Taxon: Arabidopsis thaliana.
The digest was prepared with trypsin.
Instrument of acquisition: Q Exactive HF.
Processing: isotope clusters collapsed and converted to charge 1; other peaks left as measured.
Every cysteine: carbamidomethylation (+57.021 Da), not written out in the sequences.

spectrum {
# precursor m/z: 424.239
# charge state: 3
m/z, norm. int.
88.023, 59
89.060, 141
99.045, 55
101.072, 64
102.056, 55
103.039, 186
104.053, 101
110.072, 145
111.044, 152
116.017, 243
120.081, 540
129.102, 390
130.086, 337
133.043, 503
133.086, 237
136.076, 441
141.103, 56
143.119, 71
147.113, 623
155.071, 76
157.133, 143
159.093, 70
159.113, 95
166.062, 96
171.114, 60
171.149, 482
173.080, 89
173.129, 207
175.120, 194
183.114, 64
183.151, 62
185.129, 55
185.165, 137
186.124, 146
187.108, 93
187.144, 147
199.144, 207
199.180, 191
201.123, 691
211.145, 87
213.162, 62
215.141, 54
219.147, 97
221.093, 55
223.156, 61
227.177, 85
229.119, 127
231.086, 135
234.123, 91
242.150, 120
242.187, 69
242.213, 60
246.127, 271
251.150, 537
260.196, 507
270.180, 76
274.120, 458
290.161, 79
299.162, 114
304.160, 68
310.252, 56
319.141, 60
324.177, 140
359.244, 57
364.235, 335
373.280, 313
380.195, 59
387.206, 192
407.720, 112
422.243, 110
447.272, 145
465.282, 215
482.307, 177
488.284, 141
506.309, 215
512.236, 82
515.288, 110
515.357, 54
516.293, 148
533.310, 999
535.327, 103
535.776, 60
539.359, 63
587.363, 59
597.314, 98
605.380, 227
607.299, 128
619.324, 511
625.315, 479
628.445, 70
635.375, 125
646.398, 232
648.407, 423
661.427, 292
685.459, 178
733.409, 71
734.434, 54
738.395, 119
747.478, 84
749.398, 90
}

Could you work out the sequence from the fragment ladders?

The precursor's neutral mass is 1269.695 Da, given m/z 424.239 and charge 3+.

The y series goes from the C-terminus, and its starting value is water plus a proton (19.018):
y1 147.113: +128.095 = K
y2 260.196: +113.083 = L/I
y3 373.280: +113.084 = L/I
y4 533.310: +160.030 = C(+57.02)
y5 646.398: +113.088 = L/I
From the final y ion to the whole peptide (MH+): 624.30 = a gap, not read here

Stepping through the b ions from the N-terminus, beginning from a proton (1.007):
b2 251.150: +250.143 = perhaps H + L/I (order unknown)
b3 364.235: +113.085 = L/I
b4 465.282: +101.047 = T
b5 625.315: +160.033 = C(+57.02)
b6 738.395: +113.080 = L/I

These singly charged ions give only part of the sequence: <gap 250.143>LTCLCLLK. Leu and Ile weigh the same, so both are written L.

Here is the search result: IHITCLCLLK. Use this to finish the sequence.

IH accounts for the 250.143 gap (calc. 250.143).
Calculated mass 1269.694 Da; observed 1269.695 Da.

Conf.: firm
Peak identities: {"Imm-H": 110.072, "y1-H2O": 129.102, "y1-NH3": 130.086, "Imm-C(cam)": 133.043, "y1": 147.113, "y3^2+": 187.144, "a2": 223.156, "y2-H2O": 242.187, "b2": 251.150, "y2": 260.196, "b3": 364.235, "y3": 373.280, "internal-LCL": 387.206, "b4-H2O": 447.272, "b4": 465.282, "y4": 533.310, "a5": 597.314, "b5-H2O": 607.299, "b5": 625.315, "y5": 646.398, "b6": 738.395}